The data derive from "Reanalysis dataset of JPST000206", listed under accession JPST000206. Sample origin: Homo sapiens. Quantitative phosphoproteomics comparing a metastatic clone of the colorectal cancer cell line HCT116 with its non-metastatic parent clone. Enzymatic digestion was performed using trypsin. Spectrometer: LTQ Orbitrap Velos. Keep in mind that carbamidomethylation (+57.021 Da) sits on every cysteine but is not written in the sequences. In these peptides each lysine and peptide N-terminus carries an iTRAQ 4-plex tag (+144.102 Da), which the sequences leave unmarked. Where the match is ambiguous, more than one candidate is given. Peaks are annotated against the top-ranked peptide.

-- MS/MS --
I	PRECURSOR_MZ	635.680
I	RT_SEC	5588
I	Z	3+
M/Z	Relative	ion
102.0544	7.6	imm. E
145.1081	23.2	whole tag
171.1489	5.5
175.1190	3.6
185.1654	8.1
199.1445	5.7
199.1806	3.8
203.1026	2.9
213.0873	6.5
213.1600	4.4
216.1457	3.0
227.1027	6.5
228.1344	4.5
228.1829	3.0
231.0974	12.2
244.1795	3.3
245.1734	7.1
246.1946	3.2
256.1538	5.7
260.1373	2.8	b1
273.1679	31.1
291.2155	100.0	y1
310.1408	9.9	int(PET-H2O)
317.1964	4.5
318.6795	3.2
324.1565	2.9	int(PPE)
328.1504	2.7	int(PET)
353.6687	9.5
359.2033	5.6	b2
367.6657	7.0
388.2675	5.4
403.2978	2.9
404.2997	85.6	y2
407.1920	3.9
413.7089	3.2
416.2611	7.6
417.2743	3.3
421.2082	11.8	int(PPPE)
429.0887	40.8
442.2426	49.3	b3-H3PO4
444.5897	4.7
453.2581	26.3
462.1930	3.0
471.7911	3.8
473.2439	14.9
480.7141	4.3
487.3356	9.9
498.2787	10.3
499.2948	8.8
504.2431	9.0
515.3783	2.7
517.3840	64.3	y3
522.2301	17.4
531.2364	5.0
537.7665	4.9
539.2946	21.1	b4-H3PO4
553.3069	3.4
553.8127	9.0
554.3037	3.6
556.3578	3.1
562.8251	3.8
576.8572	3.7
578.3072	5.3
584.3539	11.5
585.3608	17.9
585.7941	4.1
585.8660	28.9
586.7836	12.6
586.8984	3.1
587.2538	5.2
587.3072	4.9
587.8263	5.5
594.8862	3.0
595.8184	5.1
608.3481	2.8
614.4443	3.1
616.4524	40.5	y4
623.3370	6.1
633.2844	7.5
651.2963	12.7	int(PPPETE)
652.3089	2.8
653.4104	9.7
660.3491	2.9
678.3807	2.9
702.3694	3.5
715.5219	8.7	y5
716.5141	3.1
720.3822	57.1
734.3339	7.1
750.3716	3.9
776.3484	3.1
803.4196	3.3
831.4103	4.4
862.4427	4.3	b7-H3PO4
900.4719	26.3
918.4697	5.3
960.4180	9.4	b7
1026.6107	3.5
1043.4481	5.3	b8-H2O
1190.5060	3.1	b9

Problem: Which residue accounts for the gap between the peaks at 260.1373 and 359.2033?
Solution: Gap: 99.0660 | Match: valine (V) | Residue mass: 99.0684

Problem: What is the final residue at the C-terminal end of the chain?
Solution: K, that is, lysine.

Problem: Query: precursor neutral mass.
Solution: 1904.018 Da, where the mass equals 3 times (m/z − 1.00728).

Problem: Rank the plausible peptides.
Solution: DVT[Phospho]PPPETEVVLIK (99%)